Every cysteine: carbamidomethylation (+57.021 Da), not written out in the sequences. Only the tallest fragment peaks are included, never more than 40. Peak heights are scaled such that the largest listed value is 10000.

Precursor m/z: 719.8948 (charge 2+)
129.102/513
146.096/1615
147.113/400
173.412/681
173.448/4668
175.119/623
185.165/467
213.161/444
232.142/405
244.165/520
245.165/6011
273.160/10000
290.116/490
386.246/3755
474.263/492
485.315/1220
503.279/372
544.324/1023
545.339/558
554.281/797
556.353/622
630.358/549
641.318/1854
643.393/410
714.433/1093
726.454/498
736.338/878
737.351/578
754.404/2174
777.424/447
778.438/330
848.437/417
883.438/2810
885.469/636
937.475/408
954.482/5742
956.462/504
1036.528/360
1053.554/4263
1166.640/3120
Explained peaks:
- y1, 175.119
- y2, 232.142
- y5, 554.281
- y6, 641.318
- y7, 754.404
- y8, 883.438
- y9, 954.482
- y10, 1053.554
- y11, 1166.640
- b2, 273.160
- b3, 386.246
- b4, 485.315
- b5, 556.353
- y10-NH3, 1036.528
- a2, 245.165
- int. IV-CO, 185.165
- int. IV, 213.161
Possible peptides: {"[Delta:H(2)C(2)]-VFIVAEISANHGR": "very likely"}
Theoretical neutral mass: 1437.7728 Da
Precursor mass error: +1.5 ppm
Explained intensity: 71%
Bond coverage: 9 of 12
Protein match: Pseudaminic acid synthase (pseI, D5RFF8)
Observed mass: 1437.775 Da
Order not fixed by the main ion series: V1-F2, A9-H11

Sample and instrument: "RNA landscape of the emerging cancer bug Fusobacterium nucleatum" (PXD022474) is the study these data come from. The sample was prepared from Fusobacterium nucleatum subsp. nucleatum ATCC 23726. Recorded for this sample: strain: ATCC 23726. The proteins were cleaved with trypsin. Measured on Orbitrap Fusion (HCD).